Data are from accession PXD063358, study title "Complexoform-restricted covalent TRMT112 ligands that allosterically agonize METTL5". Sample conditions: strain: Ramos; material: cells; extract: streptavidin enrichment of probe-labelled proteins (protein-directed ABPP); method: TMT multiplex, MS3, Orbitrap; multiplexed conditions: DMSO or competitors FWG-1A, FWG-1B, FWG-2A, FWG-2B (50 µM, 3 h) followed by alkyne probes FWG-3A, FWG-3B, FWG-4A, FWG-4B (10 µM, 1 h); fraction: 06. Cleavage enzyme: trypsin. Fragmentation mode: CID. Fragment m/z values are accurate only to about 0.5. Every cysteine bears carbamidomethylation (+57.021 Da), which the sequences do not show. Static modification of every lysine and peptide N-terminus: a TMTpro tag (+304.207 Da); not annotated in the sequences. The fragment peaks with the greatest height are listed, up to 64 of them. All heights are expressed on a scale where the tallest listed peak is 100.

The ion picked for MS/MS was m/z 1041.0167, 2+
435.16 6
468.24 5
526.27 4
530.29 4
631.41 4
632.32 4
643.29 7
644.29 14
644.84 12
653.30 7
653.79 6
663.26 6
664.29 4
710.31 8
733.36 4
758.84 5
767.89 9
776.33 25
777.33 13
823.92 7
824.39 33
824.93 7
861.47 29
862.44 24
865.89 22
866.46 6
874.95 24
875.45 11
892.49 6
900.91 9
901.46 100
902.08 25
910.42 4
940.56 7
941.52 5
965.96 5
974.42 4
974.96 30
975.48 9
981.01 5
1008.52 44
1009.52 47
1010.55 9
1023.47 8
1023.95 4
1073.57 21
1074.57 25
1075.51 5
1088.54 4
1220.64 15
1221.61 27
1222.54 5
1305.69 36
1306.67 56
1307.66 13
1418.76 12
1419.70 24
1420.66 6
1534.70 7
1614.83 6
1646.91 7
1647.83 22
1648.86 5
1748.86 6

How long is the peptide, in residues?
15 amino acid residues.

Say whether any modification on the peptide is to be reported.
The answer is no.

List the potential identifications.
YYTEFPTVLDITAED
Reliability: very high

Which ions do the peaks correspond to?
435.16	y4
663.26	y6
776.33	y7
875.45	y8
1073.57	y10
1220.64	y11
468.24	b1
631.41	b2
861.47	b4
1008.52	b5
1305.69	b8
1418.76	b9
1646.91	b11
530.29	y5-H2O
1088.54	b6-NH3
777.33	y7 isotope

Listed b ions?
b1, b2, b4, b5, b8, b9 and b11.

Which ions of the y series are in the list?
y4, y6, y7, y8, y10 and y11.

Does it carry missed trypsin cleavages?
It has none.

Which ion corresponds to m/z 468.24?
The ion b1 gives the peak at m/z 468.24; it corresponds to the first residue (Y), charge 1+.